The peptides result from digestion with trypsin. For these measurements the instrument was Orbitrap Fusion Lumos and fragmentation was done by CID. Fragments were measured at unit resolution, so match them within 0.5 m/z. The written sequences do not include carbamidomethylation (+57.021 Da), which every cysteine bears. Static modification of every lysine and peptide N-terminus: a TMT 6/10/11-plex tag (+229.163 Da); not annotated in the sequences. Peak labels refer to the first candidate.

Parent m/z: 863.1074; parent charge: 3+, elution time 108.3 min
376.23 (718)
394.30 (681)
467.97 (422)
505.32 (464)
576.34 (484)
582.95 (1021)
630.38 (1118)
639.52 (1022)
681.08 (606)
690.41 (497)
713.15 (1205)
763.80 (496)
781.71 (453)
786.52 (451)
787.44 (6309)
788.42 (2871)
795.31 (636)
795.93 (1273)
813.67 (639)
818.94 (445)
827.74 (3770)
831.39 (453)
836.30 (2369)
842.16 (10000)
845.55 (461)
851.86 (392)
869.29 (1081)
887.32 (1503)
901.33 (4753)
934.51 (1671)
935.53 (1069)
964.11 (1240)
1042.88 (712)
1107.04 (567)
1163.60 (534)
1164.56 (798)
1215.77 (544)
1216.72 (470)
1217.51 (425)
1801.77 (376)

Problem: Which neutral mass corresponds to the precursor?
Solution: Using (m/z − 1.00728) × 3, the mass is 2586.300 Da.

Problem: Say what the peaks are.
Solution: {"y1": 376.23, "y2": 505.32, "y3": 576.34, "y4": 690.41, "y5": 787.44, "y5(2+)": 394.30, "y6": 934.51, "y6(2+)": 467.97, "y8": 1163.60, "y12(2+)": 842.16, "b7": 1164.56, "b8(2+)": 639.52, "b9(2+)": 713.15, "b11(2+)": 827.74, "b12(2+)": 901.33, "b5-H2O": 887.32, "b3 or b8-H2O(2+)": 630.38, "y5 M+1": 788.42, "y6 M+1": 935.53}

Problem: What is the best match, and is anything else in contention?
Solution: REDFQMQLM[Oxidation]TQFPNAEK (prob. 98%)

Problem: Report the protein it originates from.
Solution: Dedicator of cytokinesis protein 2 (DOCK2, Q92608), residues 1371 to 1387.

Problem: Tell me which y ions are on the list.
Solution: y1, y2, y3, y4, y5, y6, y8 and y12.

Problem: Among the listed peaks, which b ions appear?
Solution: b7, b8, b9, b11 and b12.